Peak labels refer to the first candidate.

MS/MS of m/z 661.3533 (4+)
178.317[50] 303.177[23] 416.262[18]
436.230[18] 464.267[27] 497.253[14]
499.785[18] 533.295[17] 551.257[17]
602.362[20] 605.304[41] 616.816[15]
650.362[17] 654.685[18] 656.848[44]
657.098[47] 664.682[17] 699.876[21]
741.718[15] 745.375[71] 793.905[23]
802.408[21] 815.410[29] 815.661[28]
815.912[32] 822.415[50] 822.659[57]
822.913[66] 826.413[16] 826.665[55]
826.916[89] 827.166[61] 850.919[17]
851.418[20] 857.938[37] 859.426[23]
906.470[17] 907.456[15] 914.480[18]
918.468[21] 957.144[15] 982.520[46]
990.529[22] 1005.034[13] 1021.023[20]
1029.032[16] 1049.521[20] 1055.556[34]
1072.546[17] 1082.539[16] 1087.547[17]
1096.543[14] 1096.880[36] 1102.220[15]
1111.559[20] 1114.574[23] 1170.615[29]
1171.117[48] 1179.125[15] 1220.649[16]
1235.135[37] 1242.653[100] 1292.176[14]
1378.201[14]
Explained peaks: 822.913 = y14++; 1171.117 = z21++; 657.098 = precursor-NH3++++; 656.848 = precursor-H2O++++; 1235.135 = y22-NH3++; 1055.556 = c19++; 1170.615 = y21-NH3++; 464.267 = b8++; 1114.574 = z20++; 303.177 = c2; 602.362 = c5; 416.262 = c3; 499.785 = b9++; 664.682 = b18+++; 1179.125 = y21++; 1005.034 = c18++
Candidate: REIVSTQIANDLVNHMGITFVER (confidence 80%)
Observed mass: 2641.384 Da

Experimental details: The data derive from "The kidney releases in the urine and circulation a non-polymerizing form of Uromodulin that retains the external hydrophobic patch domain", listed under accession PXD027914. Sample details: organism: Homo sapiens; method: Orbitrap Fusion Lumos, trypsin digest, EThcD. The digest was prepared with trypsin. Precursor fragmentation: EThcD.